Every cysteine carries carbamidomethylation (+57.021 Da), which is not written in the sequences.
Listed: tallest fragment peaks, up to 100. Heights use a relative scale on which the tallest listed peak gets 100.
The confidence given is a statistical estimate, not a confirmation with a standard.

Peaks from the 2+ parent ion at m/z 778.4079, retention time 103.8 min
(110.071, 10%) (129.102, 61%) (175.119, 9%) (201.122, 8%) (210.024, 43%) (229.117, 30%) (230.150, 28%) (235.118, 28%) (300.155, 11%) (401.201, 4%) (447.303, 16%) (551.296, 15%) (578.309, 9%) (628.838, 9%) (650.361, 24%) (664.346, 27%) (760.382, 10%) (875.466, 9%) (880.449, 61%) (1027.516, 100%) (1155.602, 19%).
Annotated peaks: y(1) = 175.119, a(2) = 201.122, b(2) = 229.117, int. TK = 230.150, b(3) = 300.155, b(4) = 401.201, y(5) = 551.296, y(10)(2+) = 578.309, y(11)(2+) = 628.838, y(6) = 650.361, y(12)(2+) = 664.346, b(7)-17 = 760.382, y(8) = 880.449, y(9) = 1027.516, y(10) = 1155.602
Suggested sequence: VEATKFTEVGYVGR
ID confidence: 99%
Modified residues: none | Molecular formula: C70H110N18O22 | Backbone bonds with an ion: 8 of 13 | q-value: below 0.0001 | Species: Pseudomonas putida | Precursor neutral mass: 1554.801 Da

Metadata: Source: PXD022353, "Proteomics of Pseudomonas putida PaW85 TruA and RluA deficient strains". Taxon: Pseudomonas putida KT2440. The sample: strain: PaW85 (KT2440 isogenic); material: whole cells; genotype: wild type; medium: M9 glucose + casamino acids; time: mid-log phase. The peptides result from digestion with trypsin. The instrument in this experiment was LTQ Orbitrap XL.